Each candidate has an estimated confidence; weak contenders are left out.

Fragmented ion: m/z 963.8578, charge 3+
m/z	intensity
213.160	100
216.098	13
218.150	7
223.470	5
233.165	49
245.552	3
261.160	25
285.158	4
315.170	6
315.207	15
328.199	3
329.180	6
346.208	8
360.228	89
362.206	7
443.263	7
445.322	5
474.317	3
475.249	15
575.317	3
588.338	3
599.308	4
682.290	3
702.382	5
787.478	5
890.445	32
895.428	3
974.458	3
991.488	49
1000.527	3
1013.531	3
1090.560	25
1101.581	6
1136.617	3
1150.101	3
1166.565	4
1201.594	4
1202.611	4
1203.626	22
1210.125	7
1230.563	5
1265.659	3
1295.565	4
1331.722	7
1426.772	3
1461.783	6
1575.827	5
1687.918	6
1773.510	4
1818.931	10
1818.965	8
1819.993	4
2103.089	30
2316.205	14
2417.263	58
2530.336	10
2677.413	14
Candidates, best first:
1. VIFITNVNGLMLNEKLVTGMNLEQAK 0.99
Elemental formula: C128H217N33O38S2
Share of listed intensity explained: 83%
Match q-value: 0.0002
Taxon: Nitrososphaera viennensis
Stretches of unproven order: V1-I2, N8-L10, L12-E14, G19-M20, A25-K26
Explained peaks:
218.15	y2+
346.21	y3+
475.25	y4+
588.34	y5+
702.38	y6+
890.45	y8+
991.49	y9+
1090.56	y10+
1203.63	y11+
1331.72	y12+
1687.92	y15+
1818.93	y16+
2103.09	y19+
1101.58	y20++
2316.21	y21+
2417.26	y22+
2530.34	y23+
1265.66	y23++
2677.41	y24+
213.16	b2+
360.23	b3+
787.48	b7+
328.20	y3-H2O+
329.18	y3-NH3+
974.46	y9-NH3+
1150.10	y21-NH3++
216.10	internal TN
233.17	internal IF-CO
261.16	internal IF
285.16	internal NGL
362.21	internal FIT

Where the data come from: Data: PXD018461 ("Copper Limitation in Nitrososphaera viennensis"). The specimen is from Nitrososphaera viennensis EN76. Proteolytic enzyme: trypsin. Acquisition instrument: Q Exactive Plus. Peaks come from MaxQuant's processed lists, in which most multiply charged fragments are given as 1+.